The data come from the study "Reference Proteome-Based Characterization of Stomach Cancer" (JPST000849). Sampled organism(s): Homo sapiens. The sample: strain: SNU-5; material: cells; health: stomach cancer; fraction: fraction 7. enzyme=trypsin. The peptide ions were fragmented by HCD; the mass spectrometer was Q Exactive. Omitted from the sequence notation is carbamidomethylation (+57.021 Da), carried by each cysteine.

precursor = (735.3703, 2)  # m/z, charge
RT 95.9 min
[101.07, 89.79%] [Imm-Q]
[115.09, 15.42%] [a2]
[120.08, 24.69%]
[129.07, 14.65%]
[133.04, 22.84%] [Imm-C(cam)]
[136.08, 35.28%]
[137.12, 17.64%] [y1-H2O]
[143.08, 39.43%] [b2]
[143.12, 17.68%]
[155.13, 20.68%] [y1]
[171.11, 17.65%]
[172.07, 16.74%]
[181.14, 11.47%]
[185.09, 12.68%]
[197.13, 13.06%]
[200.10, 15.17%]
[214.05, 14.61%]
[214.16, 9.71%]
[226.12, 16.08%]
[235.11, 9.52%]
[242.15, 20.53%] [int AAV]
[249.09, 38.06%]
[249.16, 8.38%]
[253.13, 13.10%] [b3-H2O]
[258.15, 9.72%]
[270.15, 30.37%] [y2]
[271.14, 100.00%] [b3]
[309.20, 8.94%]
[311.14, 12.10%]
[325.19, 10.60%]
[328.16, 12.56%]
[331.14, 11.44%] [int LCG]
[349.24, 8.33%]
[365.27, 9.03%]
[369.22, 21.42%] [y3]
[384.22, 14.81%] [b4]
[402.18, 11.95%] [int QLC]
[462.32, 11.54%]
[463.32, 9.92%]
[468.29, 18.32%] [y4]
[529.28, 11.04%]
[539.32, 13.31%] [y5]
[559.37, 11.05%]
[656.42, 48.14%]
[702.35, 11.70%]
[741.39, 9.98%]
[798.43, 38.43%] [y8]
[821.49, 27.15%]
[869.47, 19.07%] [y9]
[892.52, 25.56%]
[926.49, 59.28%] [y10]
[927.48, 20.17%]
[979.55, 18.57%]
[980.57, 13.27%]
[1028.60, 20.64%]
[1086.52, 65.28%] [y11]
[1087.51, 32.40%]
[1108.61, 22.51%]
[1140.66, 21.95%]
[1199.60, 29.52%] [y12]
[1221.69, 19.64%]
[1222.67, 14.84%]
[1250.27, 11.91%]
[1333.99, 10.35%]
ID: AAQLCGAGMAAVVDK[+8.0142] (0.99)
Mods: a heavy SILAC label on K15
Formula: C54[13C]6H104N16[15N]2O20S2
Monoisotopic mass: 1468.7258 Da
Cleavages seen: 11 of 14
Source protein: Hexokinase-1 (HK1, P19367)
Organism: Homo sapiens
Neutral mass: 1468.726 Da
Residues whose order the peaks leave open: G8-A10